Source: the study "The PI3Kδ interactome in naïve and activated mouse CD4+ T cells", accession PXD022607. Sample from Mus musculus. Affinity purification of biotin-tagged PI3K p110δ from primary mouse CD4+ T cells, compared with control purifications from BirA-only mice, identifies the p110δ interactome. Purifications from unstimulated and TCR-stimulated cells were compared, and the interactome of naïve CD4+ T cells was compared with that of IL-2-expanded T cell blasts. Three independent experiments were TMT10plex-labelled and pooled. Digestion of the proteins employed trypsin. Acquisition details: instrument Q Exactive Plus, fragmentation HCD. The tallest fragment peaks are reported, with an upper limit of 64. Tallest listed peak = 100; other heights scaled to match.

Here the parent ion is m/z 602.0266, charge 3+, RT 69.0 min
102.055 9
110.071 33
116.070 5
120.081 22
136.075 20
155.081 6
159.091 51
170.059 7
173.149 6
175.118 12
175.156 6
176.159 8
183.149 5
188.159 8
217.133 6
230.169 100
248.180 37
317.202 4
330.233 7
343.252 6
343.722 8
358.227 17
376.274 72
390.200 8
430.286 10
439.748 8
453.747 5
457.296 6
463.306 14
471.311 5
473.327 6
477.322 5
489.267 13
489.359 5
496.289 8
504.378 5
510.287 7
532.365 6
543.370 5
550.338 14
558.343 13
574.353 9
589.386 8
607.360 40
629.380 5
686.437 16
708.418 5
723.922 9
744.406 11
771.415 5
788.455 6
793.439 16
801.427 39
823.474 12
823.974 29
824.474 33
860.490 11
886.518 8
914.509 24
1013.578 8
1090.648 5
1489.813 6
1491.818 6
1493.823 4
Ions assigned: none made
Candidate peptides: unknown
Precursor neutral mass: 1803.058 Da